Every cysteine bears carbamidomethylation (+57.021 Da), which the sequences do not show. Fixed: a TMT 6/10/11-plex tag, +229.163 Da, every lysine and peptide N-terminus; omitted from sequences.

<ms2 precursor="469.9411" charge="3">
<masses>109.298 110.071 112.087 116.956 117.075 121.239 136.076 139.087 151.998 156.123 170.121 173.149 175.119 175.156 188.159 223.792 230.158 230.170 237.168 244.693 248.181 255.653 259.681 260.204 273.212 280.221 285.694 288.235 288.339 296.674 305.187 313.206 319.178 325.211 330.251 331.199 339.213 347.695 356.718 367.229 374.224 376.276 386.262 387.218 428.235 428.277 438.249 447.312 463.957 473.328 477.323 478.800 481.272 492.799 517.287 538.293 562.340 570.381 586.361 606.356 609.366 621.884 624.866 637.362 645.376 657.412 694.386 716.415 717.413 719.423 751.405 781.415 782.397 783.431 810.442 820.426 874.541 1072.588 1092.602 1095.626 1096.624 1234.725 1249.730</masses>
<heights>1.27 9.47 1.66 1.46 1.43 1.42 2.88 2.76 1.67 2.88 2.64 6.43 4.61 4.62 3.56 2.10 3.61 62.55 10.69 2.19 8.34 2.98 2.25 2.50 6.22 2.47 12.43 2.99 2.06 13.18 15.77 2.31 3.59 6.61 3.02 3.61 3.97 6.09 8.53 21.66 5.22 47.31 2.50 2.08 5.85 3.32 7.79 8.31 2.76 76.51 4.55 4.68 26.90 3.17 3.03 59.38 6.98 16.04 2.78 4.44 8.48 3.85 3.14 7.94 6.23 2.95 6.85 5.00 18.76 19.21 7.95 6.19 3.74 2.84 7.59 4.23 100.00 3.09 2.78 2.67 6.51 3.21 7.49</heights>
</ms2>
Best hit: HNGVGGSPPK [99%]
Modifications: only the fixed ones
Calculated monoisotopic mass: 1406.8036 Da
Mass error: -1.5 ppm
Intensity explained: 49%
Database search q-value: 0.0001
From protein: Paired amphipathic helix protein Sin3a (SIN3A, Q96ST3)
Organism: Homo sapiens
Precursor neutral mass: 1406.801 Da
Order not fixed by the main ion series: none
Explained peaks:
376.276	y1
473.328	y2
237.168	y2++
570.381	y3
285.694	y3++
657.412	y4
367.229	b1
481.272	b2
538.293	b3
637.362	b4
694.386	b5
347.695	b5++
751.405	b6
820.426	b7-H2O
609.366	a4
110.071	immonium H
230.170	intact tag

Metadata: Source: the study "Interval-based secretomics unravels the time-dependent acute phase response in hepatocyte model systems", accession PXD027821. Material from Homo sapiens was analysed. The digestion used trypsin. Instrument of acquisition: Q Exactive.